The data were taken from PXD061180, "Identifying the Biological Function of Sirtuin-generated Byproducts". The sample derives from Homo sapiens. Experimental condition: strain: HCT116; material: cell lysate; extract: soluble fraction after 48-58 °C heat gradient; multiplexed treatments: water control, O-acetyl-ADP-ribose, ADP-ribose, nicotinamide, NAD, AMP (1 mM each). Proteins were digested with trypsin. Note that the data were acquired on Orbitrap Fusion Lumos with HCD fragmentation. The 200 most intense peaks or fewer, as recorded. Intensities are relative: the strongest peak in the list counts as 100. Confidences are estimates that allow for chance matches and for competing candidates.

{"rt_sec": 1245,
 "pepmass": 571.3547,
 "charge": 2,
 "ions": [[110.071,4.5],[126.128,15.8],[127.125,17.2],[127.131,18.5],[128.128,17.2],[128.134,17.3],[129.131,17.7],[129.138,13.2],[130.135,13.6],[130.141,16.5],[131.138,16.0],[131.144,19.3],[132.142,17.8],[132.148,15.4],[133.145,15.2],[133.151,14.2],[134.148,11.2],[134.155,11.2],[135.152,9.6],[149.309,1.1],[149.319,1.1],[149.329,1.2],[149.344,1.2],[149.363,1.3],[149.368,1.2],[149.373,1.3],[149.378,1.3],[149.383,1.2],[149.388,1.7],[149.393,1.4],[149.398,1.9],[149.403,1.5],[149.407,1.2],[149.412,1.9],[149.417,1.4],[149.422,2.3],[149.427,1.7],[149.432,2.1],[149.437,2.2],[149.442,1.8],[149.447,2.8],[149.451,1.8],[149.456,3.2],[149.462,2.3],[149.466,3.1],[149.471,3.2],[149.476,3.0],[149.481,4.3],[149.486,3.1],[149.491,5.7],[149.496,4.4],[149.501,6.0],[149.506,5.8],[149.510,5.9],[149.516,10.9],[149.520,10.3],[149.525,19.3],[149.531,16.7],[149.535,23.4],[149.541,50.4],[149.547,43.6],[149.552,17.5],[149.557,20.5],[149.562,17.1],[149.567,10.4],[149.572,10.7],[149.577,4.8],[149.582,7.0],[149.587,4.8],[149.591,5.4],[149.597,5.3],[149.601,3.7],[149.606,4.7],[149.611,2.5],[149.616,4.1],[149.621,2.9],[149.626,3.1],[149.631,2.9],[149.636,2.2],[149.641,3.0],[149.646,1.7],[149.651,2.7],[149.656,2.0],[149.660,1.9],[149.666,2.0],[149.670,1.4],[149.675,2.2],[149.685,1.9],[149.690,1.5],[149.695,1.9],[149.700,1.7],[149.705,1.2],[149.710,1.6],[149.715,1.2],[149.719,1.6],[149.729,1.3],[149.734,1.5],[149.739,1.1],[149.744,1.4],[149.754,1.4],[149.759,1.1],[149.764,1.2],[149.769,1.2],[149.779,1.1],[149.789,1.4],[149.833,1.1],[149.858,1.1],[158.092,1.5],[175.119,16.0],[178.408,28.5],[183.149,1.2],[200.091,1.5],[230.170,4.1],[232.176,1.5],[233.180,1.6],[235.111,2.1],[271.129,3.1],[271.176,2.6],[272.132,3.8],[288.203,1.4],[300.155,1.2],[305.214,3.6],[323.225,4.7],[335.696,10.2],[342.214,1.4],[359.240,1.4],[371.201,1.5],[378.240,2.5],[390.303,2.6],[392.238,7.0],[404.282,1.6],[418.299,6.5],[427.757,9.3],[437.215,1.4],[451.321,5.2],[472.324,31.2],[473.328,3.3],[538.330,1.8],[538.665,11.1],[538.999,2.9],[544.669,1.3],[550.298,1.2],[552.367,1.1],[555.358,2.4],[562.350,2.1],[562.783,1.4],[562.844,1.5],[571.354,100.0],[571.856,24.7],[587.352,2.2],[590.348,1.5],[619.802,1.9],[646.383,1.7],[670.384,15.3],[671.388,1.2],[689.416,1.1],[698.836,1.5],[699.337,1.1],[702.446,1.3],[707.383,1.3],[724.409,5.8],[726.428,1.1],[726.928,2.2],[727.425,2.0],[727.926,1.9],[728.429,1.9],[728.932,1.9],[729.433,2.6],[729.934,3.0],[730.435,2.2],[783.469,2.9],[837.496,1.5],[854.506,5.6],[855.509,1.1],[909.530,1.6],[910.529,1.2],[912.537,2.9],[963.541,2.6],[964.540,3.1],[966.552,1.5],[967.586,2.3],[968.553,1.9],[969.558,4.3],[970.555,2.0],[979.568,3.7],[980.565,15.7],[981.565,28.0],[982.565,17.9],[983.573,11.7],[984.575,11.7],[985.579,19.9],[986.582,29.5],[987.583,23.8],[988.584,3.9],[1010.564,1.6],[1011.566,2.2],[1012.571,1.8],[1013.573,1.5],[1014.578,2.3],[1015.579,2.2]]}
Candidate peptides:
* [+304.2071]-IHDLALR [98%]
Modifications: a TMTpro tag on the N-terminus | Elemental formula: C45[13C]7H89N13[15N]2O13 | Monoisotopic mass: 1140.6940 Da | Bonds covered: 6 of 6 | From protein: Putative RNA-binding protein Luc7-like 1 (LUC7L, Q9NQ29) | Precursor neutral mass: 1140.695 Da | Order not shown by the fragments: none
Annotated peaks:
571.35: precursor++
472.32: y4
571.86: precursor++ 13C
131.14: reporter ion
127.13: reporter ion
132.14: reporter ion
129.13: reporter ion
128.13: reporter ion
127.13: reporter ion
128.13: reporter ion
130.14: reporter ion
131.14: reporter ion
175.12: y1
126.13: reporter ion
132.15: reporter ion
670.38: b3
133.15: reporter ion
133.15: reporter ion
130.14: reporter ion
129.14: reporter ion
134.16: reporter ion
134.15: reporter ion
135.15: reporter ion
427.76: b5++
392.24: b4++
418.30: b1
724.41: y6
854.51: b5
110.07: Imm-H
305.21: cleaved tag
473.33: y4 13C
783.47: b4
271.18: y2-NH3
390.30: a1
555.36: b2
967.59: b6
587.35: y5
562.35: precursor-H2O++
562.84: precursor-NH3++
158.09: y1-NH3
342.21: y3-NH3
288.20: y2
359.24: y3
707.38: y6-NH3
671.39: b3 13C
855.51: b5 13C